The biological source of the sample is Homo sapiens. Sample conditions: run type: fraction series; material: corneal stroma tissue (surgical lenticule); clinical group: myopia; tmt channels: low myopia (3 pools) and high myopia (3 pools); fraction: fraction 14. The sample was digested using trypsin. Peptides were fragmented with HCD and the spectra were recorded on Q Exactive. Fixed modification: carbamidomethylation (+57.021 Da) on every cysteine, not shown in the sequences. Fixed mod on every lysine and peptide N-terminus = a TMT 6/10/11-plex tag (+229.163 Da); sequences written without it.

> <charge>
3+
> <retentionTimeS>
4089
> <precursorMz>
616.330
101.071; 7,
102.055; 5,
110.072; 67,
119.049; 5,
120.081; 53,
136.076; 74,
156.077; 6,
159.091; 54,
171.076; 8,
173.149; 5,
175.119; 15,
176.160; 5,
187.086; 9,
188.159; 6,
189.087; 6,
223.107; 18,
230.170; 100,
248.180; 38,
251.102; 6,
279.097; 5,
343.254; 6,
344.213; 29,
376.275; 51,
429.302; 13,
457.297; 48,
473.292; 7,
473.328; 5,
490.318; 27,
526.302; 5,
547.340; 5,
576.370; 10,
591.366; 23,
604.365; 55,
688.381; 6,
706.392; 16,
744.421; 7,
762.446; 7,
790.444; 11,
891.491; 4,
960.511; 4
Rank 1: NLFWTSYDTNK 99%
Chemical formula: C80[13C]8H129N17[15N]2O24; From protein: Prolow-density lipoprotein receptor-related protein 1 (LRP1, Q07954); Organism: Homo sapiens; Order not fixed by the main ion series: S6-Y7
Annotated peaks: 230.170 (whole tag); 136.076 (immonium Y); 604.365 (b3); 159.091 (immonium W); 120.081 (immonium F); 376.275 (y1); 457.297 (b2); 344.213 (b1); 490.318 (y2); 591.366 (y3); 223.107 (SY-CO internal); 706.392 (y4); 429.302 (a2); 790.444 (b4); 576.370 (a3); 171.076 (TS-H2O internal); 762.446 (a4); 473.292 (y2-NH3); 251.102 (SY internal); 189.087 (TS internal); 688.381 (y4-H2O); 279.097 (YD internal); 960.511 (b6-H2O); 891.491 (b5)